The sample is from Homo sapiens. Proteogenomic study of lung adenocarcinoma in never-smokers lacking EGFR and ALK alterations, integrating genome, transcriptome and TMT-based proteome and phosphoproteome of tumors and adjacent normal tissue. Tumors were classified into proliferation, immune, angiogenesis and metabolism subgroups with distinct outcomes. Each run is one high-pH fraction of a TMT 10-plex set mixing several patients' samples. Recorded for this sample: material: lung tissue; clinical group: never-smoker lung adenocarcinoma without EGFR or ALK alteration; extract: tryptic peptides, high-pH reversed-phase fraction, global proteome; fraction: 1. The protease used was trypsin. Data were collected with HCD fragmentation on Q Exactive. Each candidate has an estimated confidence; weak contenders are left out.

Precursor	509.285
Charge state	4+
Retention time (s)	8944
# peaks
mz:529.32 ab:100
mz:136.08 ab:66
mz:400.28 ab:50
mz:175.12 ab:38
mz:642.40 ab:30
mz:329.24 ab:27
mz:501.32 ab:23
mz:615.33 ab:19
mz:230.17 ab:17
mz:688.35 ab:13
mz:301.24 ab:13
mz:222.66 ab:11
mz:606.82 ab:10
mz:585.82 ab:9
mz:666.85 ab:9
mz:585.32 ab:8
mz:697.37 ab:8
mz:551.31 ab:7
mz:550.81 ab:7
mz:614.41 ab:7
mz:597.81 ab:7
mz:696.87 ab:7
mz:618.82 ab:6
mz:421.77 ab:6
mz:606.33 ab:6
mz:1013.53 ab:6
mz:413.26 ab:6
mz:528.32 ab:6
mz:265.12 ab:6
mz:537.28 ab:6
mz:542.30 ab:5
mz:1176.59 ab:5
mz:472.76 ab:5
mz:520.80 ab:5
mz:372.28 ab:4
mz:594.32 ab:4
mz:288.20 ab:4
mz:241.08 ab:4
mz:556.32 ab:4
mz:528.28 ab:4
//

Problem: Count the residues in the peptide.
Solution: The peptide is 14 residues long.

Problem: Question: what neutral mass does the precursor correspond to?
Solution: Result 2033.111 Da; calc: (m/z − 1.00728) × 4.

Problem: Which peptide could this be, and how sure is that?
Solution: (tmt)-VAELYEEELRELRR (0.99)

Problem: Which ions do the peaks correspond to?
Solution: 175.12: y1+ +R, 222.66: y3++ +LR, 421.77: y6++ +LRE, 550.81: y8++ +EE, 615.33: y9++ +E, 696.87: y10++ +Y, 329.24: b1+ +(tmt)-V, 400.28: b2+ +A, 529.32: b3+ +E, 642.40: b4+ +L, 556.32: y4-NH3+, 413.26: y6-NH3++, 542.30: y8-NH3++, 606.33: y9-H2O++, 606.82: y9-NH3++, 688.35: y10-NH3++, 301.24: a1+, 372.28: a2+, 501.32: a3+, 614.41: a4+, 528.28: EELR internal, 136.08: imm(Y), 230.17: whole tag, 551.31: y8++ isotope, 697.37: y10++ isotope

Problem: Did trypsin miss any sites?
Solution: Uncut after R10 and R13; total 2.

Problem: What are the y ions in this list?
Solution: y1, y3, y6, y8, y9 and y10.

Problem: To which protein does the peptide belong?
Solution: Desmin (DES, P17661), residues 151 to 164.

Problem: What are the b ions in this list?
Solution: b1, b2, b3 and b4.